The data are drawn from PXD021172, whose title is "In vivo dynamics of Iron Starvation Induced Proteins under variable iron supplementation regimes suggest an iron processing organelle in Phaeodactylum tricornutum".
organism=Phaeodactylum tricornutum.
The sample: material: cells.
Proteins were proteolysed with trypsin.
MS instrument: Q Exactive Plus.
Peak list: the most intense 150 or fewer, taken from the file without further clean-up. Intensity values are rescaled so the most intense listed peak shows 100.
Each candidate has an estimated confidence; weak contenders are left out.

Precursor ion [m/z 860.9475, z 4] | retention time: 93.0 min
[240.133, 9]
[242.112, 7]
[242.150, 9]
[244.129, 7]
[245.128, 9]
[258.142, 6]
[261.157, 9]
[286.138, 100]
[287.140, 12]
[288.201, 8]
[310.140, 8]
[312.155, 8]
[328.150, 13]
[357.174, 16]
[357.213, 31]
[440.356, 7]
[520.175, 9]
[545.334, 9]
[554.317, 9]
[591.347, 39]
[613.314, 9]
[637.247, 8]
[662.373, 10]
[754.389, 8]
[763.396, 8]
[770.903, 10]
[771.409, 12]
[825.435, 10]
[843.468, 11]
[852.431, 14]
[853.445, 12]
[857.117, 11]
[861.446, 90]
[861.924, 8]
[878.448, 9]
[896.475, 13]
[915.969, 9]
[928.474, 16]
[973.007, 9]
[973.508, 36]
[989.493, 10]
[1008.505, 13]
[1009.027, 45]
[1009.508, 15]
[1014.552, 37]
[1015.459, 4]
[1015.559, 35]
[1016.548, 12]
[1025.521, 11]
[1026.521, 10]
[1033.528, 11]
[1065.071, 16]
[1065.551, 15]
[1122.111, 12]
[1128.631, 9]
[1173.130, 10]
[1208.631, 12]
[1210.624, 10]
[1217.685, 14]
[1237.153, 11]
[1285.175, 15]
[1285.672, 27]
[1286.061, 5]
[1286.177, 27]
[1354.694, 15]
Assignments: 591.347 y5; 662.373 y6 +A; 825.435 y7 +Y; 896.475 y8 +A; 1033.528 y9 +H; 1217.685 y11 +AL; 1354.694 y12 +H; 770.903 y13^2 +W; 973.007 y16^2 +YLQ; 1008.505 y17^2 +A; 1065.071 y18^2 +L; 1285.175 y22^2; 857.117 y22^3; 286.138 b3 +VAD; 1128.631 y10-H2O; 258.142 a3; 310.140 internal PET-H2O; 328.150 internal PET; 357.174 internal ADVA; 554.317 internal PETLL; 287.140 b3 13C; 771.409 y13^2 13C; 1285.672 y22^2 13C; 1286.177 y22^2 13C2
Suggested sequence: VADVASTIDPETLLAYLQWHALHAYAPFLSK
Conf.: 90%
Modified residues: none
Monoisotopic mass: 3439.7816 Da
Mass error: -6.0 ppm
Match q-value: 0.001
Protein's organism: Phaeodactylum tricornutum
Observed mass: 3439.761 Da
Order not shown by the fragments: V1-D3, V4-D9, P10-L13, Y16-Q18, A21-L22, P27-K31